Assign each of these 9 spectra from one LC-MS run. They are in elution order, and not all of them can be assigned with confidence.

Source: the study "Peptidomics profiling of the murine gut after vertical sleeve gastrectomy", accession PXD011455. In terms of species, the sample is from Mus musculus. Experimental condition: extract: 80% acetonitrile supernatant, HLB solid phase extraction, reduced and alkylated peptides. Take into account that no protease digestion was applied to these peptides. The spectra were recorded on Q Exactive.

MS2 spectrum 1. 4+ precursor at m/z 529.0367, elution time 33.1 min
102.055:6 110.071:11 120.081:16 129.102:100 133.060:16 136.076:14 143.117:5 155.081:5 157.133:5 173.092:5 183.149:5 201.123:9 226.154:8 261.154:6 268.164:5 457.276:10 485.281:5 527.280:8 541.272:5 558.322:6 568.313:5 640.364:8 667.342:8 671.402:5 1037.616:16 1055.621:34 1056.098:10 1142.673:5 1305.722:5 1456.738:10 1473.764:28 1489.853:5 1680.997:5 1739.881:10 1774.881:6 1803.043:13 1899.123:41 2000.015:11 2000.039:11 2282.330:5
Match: IPKSVDWREKGC(+57.02)VTPVKN (90%)
Modifications: carbamidomethylation on C12
Chemical formula: C93H153N27O27S
Calculated mass: 2112.1150 Da
Peaks accounted for: 102.06 [E immonium], 133.06 [y1], 183.15 [a2], 261.15 [y2], 457.28 [y4], 527.28 [PKSVD internal], 558.32 [y5], 640.36 [b6], 667.34 [y17(3+)], 1456.74 [b12], 1473.76 [y12], 1774.88 [y15], 2000.04 [y17]

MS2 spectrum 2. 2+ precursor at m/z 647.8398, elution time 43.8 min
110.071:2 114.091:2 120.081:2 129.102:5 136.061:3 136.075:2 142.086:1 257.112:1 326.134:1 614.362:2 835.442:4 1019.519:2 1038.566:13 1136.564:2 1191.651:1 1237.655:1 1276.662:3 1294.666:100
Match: (+42.01)-VDSVYRTRSLG (85%)
Modifications: acetylation on the N-terminus
Chemical formula: C55H91N17O19
Calculated mass: 1293.6677 Da
Peaks accounted for: 114.09 [a1], 136.08 [Y immonium], 142.09 [b1], 257.11 [b2], 326.13 [b3-H2O], 835.44 [y7-NH3], 1019.52 [b8], 1038.57 [y9], 1136.56 [y10-NH3]

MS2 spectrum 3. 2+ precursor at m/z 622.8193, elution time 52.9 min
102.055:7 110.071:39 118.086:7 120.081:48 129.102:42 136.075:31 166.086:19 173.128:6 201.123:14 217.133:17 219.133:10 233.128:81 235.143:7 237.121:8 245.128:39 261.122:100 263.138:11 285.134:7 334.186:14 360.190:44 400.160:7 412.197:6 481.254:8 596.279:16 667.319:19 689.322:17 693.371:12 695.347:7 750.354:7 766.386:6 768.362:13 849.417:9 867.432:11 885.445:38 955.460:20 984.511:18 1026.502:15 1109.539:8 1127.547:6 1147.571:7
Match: PYVPVHFDATV (99%)
Modifications: none
Chemical formula: C60H85N13O16
Calculated mass: 1243.6237 Da
Peaks accounted for: 110.07 [H immonium], 118.09 [y1], 120.08 [F immonium], 136.08 [Y immonium], 201.12 [y2-H2O], 219.13 [y2], 233.13 [a2], 235.14 [YV-CO internal], 261.12 [b2], 263.14 [YV internal], 285.13 [HF internal], 334.19 [PVH internal], 360.19 [b3], 400.16 [HFD internal], 481.25 [PVHF internal], 596.28 [PVHFD internal], 667.32 [PVHFDA internal], 689.32 [y6], 693.37 [b6], 867.43 [y8-H2O], 885.45 [y8], 955.46 [b8], 984.51 [y9], 1026.50 [b9], 1109.54 [b10-H2O], 1127.55 [b10], 1147.57 [y10]

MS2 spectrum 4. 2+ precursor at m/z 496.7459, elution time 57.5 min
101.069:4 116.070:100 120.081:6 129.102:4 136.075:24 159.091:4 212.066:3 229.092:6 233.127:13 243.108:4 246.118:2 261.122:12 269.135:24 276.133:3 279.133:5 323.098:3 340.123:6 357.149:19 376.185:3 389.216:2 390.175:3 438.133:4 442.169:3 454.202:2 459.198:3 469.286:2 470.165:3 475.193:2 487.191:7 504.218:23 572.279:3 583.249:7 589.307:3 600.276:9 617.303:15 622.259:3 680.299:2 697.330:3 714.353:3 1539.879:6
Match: NNQFLPYP (95%)
Modifications: none
Chemical formula: C47H65N11O13
Calculated mass: 991.4763 Da
Peaks accounted for: 116.07 [y1], 120.08 [F immonium], 136.08 [Y immonium], 212.07 [b2-NH3], 229.09 [b2], 243.11 [NQ internal], 261.12 [y2-H2O], 276.13 [QF internal], 279.13 [y2], 340.12 [b3-NH3], 357.15 [b3], 376.19 [y3], 389.22 [QFL internal], 390.18 [NQF internal], 487.19 [b4-NH3], 504.22 [b4], 589.31 [a5], 600.28 [b5-NH3], 617.30 [b5], 697.33 [b6-NH3], 714.35 [b6]

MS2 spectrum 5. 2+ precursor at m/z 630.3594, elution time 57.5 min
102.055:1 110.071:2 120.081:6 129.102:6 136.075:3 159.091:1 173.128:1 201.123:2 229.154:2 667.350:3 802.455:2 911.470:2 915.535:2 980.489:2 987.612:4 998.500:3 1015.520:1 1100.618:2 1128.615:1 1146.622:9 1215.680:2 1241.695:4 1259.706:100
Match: (+42.01)-TERRVPFSLL (90%)
Modifications: acetylation on the N-terminus
Chemical formula: C57H94N16O16
Calculated mass: 1258.7034 Da
Peaks accounted for: 102.06 [E immonium], 120.08 [F immonium], 667.35 [b5-NH3], 911.47 [b7-NH3], 987.61 [y8], 998.50 [b8-NH3], 1015.52 [b8], 1100.62 [a9], 1128.62 [b9], 1259.71 [precursor]

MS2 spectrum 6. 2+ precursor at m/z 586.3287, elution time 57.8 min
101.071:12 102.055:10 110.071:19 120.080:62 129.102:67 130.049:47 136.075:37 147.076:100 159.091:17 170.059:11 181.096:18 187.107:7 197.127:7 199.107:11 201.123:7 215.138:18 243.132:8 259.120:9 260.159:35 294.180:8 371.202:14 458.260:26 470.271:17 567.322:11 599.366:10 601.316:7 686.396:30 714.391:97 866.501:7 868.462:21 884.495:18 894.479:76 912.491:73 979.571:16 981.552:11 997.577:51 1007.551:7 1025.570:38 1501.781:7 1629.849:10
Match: DVRVPFPTIQ (98%)
Modifications: none
Chemical formula: C54H86N14O15
Calculated mass: 1170.6397 Da
Peaks accounted for: 101.07 [Q immonium], 120.08 [F immonium], 130.05 [y1-NH3], 147.08 [y1], 181.10 [PT-H2O internal], 187.11 [a2], 197.13 [VP internal], 199.11 [PT internal], 215.14 [TI internal], 243.13 [y2-NH3], 260.16 [y2], 371.20 [b3], 458.26 [y4], 470.27 [b4], 567.32 [b5], 686.40 [a6], 714.39 [b6], 884.50 [a8], 894.48 [b8-H2O], 912.49 [b8], 997.58 [a9], 1025.57 [b9]

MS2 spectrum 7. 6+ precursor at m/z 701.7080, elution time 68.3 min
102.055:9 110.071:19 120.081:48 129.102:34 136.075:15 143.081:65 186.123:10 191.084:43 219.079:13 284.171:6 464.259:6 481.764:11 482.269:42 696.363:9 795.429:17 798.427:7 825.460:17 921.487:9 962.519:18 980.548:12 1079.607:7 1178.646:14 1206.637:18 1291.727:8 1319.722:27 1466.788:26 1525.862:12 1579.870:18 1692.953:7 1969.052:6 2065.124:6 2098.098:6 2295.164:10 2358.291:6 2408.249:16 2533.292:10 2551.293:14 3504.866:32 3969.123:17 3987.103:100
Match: no peptide assigned

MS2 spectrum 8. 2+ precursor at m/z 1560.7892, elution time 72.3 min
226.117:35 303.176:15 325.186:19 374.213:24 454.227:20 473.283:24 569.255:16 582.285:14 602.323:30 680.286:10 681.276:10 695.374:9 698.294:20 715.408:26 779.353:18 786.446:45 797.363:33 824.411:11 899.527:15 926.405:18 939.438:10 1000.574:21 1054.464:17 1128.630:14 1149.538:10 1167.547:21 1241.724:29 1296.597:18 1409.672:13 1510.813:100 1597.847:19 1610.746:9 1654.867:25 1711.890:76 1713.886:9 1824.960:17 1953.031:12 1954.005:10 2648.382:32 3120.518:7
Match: unassigned

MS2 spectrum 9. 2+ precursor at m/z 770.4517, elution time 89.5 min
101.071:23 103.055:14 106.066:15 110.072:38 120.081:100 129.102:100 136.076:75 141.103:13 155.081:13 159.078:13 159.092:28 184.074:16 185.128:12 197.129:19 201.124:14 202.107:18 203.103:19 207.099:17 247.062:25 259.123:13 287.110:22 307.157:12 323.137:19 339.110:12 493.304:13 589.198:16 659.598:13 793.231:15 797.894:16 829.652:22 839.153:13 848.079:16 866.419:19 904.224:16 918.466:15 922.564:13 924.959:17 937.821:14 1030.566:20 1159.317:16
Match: none found